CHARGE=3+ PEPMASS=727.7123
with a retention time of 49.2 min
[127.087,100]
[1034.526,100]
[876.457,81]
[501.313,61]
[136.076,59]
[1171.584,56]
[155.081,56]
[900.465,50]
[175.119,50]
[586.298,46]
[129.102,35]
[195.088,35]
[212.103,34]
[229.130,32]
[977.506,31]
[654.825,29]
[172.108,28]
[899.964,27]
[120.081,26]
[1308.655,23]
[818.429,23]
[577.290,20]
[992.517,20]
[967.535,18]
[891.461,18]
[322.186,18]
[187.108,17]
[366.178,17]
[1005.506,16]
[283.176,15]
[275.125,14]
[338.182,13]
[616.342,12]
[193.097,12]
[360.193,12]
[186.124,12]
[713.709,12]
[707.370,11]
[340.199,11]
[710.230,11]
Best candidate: not identified
Measured neutral mass: 2180.115 Da

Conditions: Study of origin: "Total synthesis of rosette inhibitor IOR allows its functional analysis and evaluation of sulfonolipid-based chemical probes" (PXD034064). For digestion, trypsin was used.